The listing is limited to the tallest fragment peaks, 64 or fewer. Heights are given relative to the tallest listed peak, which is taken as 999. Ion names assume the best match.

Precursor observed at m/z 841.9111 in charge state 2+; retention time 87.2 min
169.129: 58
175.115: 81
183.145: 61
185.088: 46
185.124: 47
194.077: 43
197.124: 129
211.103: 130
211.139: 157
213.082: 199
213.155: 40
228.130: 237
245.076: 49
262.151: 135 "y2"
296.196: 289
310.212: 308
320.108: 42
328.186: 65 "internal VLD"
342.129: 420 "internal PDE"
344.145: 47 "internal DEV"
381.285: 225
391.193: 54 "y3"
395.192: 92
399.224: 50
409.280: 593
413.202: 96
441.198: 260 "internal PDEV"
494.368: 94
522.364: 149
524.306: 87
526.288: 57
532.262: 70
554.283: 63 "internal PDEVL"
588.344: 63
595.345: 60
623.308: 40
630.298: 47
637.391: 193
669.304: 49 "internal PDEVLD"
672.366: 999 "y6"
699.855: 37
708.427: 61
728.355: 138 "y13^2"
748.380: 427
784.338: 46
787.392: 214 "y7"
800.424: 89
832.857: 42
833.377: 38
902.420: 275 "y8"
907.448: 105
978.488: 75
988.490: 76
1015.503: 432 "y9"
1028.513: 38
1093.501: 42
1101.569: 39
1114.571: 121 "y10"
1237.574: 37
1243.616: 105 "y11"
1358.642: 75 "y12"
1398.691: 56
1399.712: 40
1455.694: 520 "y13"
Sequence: VQPDEVLDDPALESR (0.99)
Modified residues: none
Formula: C71H115N19O28
Intensity explained: 44%
Bond coverage: 10 of 14
Species: Ruegeria pomeroyi
Neutral mass: 1681.808 Da
Residues the ladder does not order: V1-Q2, P10-L12, S14-R15

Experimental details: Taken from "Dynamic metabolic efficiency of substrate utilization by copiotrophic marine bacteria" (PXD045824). The study's record names Alteromonas macleodii and Ruegeria pomeroyi DSS-3. The protease here was trypsin. Mass spectrometer used: Orbitrap Fusion.